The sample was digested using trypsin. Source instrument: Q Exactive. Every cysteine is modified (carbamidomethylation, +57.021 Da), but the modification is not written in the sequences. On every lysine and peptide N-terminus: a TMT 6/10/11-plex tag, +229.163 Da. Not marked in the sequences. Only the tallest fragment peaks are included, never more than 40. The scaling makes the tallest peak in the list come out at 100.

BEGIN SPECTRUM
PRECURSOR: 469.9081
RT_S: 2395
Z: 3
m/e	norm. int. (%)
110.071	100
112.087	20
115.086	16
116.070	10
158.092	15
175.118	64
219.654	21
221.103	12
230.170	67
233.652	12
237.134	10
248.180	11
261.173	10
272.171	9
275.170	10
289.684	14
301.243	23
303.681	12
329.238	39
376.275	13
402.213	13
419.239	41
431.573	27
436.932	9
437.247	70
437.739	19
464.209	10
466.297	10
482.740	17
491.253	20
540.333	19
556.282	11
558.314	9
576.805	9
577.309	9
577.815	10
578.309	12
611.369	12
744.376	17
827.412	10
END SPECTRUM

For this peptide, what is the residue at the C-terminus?
Arginine, symbol R.

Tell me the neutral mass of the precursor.
M = (m/z − 1.00728) × 3 = 1406.702 Da.

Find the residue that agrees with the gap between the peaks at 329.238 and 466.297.
The gap amounts to 137.059; the matching residue is histidine (H) at residue mass 137.059.

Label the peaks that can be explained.
110.07: immonium H
437.25: precursor-H3PO4+++
230.17: whole tag
175.12: y1+
419.24: y3+
329.24: b1+
301.24: a1+
491.25: y8-H3PO4++
112.09: immonium R-NH3
744.38: y6-NH3+
158.09: y1-NH3+
402.21: y3-NH3+
303.68: b4-H3PO4++
233.65: b2++
466.30: b2+
275.17: b3-H3PO4++
558.31: y4-NH3+

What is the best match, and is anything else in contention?
VHT(ph)GERPFR (0.99)

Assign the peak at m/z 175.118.
The annotation at m/z 175.118 is y1+, which stands for the last residue (R), charge 1+.

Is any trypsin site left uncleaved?
None present.

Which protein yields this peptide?
Zinc finger protein 628 (ZNF628, Q5EBL2), residues 197 to 205.

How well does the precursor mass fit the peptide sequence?
m/z calculated: 469.9080. Resulting error: +0.1 ppm.